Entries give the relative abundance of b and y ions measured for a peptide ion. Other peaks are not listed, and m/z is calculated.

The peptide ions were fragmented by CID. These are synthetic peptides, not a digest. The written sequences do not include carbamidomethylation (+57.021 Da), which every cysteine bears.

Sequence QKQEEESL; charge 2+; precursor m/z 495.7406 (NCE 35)
219.1339, int 88 [y2]
348.1765, int 25 [y3]
430.1932, int 100 [b7++]
477.2191, int 38 [y4]
643.3046, int 12 [b5]
734.3203, int 25 [y6]
772.3472, int 38 [b6]

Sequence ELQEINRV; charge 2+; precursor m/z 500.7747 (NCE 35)
243.1339, int 7 [b2]
251.1608, int 3 [y4++]
274.1874, int 23 [y2]
371.1925, int 30 [b3]
379.7114, int 30 [y6++]
388.2303, int 100 [y3]
436.2534, int 3 [y7++]
442.2352, int 47 [b7++]
613.3192, int 10 [b5]
630.3569, int 48 [y5]
727.3621, int 2 [b6]
758.4155, int 18 [y6]
883.4632, int 2 [b7]

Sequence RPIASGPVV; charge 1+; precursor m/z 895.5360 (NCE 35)
254.1611, int 4 [b2]
314.2074, int 6 [y3]
367.2452, int 3 [b3]
371.2289, int 3 [y4]
438.2823, int 11 [b4]
458.2609, int 7 [y5]
525.3143, int 12 [b5]
529.2980, int 7 [y6]
582.3358, int 20 [b6]
679.3886, int 12 [b7]
739.4349, int 27 [y8]
778.4570, int 100 [b8]

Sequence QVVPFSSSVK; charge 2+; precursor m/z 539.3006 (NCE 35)
228.1343, int 7 [b2]
327.2027, int 12 [b3]
376.2029, int 100 [y7++]
420.2453, int 4 [y4]
425.7371, int 9 [y8++]
507.2773, int 7 [y5]
654.3457, int 3 [y6]
751.3985, int 62 [y7]
850.4669, int 18 [y8]

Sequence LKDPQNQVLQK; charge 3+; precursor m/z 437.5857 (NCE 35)
147.1128, int 11 [y1]
194.6314, int 1 [y3++]
242.1863, int 33 [b2]
244.1656, int 4 [y4++]
275.1714, int 8 [y2]
291.6659, int 24 [b5++]
308.1949, int 3 [y5++]
348.6874, int 16 [b6++]
357.2133, int 35 [b3]
365.2163, int 15 [y6++]
388.2554, int 65 [y3]
412.7167, int 29 [b7++]
429.2456, int 9 [y7++]
454.2660, int 15 [b4]
462.2509, int 18 [b8++]
477.7720, int 35 [y8++]
487.3239, int 71 [y4]
518.7929, int 12 [b9++]
535.2855, int 100 [y9++]
582.3246, int 31 [b5]
599.3329, int 54 [y10++]
615.3824, int 27 [y5]
696.3675, int 7 [b6]
729.4254, int 32 [y6]
824.4261, int 4 [b7]
923.4945, int 5 [b8]
1036.5786, int 3 [b9]

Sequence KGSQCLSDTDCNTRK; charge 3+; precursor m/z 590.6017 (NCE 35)
303.2139, int 2 [y2]
337.6682, int 1 [b6++]
339.6712, int 38 [y5++]
381.1842, int 2 [b7++]
397.1847, int 7 [y6++]
401.2143, int 3 [b4]
404.2616, int 5 [y3]
438.6976, int 4 [b8++]
447.7085, int 44 [y7++]
489.2215, int 4 [b9++]
505.2220, int 6 [y8++]
518.3045, int 9 [y4]
546.7349, int 3 [b10++]
548.7380, int 8 [y9++]
561.2449, int 7 [b5]
605.2800, int 4 [y10++]
674.3290, int 8 [b6]
678.3351, int 16 [y5]
685.2953, int 7 [y11++]
749.3246, int 4 [y12++]
761.3610, int 6 [b7]
793.3621, int 23 [y6]
812.3461, int 24 [b14++]
821.3514, int 100 [y14++]
876.3880, int 30 [b8]
894.4098, int 6 [y7]
977.4357, int 2 [b9]
1009.4367, int 4 [y8]
1092.4626, int 12 [b10]
1096.4688, int 4 [y9]

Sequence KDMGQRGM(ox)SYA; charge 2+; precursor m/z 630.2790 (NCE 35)
244.1292, int 8 [b2]
358.6790, int 21 [b6++]
432.1911, int 4 [b4]
443.1978, int 4 [y8++]
460.7075, int 4 [b8++]
487.1857, int 12 [y4]
504.2235, int 12 [b9++]
566.2315, int 12 [y10++]
585.7552, int 100 [b10++]
773.3723, int 12 [b7]
828.3669, int 4 [y7]
885.3883, int 12 [y8]
1016.4288, int 29 [y9]
1131.4558, int 29 [y10]

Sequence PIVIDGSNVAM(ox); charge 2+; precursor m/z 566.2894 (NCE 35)
166.0532, int 22 [y1]
211.1441, int 5 [b2]
237.0903, int 45 [y2]
310.2125, int 19 [b3]
336.1588, int 8 [y3]
423.2966, int 24 [b4]
450.2017, int 29 [y4]
537.2337, int 8 [y5]
538.3235, int 32 [b5]
594.2552, int 11 [y6]
595.3450, int 7 [b6]
682.3770, int 25 [b7]
709.2821, int 34 [y7]
796.4199, int 11 [b8]
822.3662, int 15 [y8]
895.4883, int 69 [b9]
921.4346, int 4 [y9]
966.5255, int 100 [b10]